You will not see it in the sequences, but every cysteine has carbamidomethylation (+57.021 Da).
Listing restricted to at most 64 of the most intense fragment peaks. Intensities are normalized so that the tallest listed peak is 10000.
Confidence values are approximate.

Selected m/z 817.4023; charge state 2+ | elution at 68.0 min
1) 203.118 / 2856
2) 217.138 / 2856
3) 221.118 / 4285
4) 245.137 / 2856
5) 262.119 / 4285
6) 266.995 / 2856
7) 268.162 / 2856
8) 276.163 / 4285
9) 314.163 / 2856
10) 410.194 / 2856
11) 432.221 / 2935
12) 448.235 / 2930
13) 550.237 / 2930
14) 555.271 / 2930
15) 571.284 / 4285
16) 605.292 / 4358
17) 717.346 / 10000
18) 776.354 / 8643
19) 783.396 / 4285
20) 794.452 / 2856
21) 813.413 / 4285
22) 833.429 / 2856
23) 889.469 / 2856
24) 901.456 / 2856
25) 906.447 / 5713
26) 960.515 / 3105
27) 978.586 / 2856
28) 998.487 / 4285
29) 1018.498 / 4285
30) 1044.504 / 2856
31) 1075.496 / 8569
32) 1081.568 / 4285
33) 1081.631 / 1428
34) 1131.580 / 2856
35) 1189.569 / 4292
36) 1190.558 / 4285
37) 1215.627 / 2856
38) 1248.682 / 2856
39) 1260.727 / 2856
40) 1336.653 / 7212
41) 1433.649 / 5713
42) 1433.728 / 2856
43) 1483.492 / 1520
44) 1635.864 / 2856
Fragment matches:
717.35 → y(12) 2+
776.35 → y(6)
1075.50 → y(9)
1336.65 → y(11)
1189.57 → y(10)
276.16 → y(2)
1018.50 → y(8)
889.47 → y(7)
Shortlist:
- SLPFNGELQAWDTR: 0.99
Modified residues: none | Calculated monoisotopic mass: 1632.7896 Da | Mass error: +0.3 ppm

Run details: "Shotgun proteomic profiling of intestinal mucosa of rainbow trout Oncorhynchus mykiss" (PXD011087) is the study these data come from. The sample comes from Oncorhynchus mykiss. Sample conditions: material: posterior intestinal mucosa; treatment: Yersinia ruckeri biotype 1 (CSF007-82) bath exposure; time: 3 days post exposure; extract: FASP tryptic digest. For digestion, trypsin was used. Acquisition instrument: TripleTOF 5600.